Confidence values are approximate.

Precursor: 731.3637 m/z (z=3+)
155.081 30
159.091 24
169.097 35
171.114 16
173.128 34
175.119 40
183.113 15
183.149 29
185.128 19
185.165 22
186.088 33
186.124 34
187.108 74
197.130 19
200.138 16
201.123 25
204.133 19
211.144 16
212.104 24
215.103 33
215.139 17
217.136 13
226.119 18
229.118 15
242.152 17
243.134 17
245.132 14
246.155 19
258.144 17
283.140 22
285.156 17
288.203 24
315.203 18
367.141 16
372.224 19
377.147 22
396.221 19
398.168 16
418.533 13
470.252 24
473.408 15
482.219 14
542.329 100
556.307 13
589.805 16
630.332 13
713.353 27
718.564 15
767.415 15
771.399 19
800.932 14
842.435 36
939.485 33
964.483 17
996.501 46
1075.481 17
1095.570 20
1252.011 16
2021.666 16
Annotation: y5 542.329 | y7 771.399 | y8 842.435 | y9 939.485 | y9++ 470.252 | y10 996.501 | y11 1095.570 | b2 215.103 | a2 187.108 | internal-GPA 226.119 | internal-PAN 283.140 | internal-NDF 377.147 | internal-PANL 396.221 | internal-PAND 398.168
Interpretation: DVMYNDFIVVGPANDPANLK
ID confidence: fairly confident, 90%
Modified residues: none; Theoretical neutral mass: 2191.0620 Da; Share of listed intensity explained: 35%; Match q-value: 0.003; Residues the ladder does not order: D1-V2, M3-V9, N14-D15, P16-K20

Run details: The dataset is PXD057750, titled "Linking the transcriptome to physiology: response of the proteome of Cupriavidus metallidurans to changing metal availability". The sample was sourced from Cupriavidus metallidurans CH34. Cleavage enzyme: trypsin. MS2 spectra: HCD, acquired on Orbitrap Exploris 480.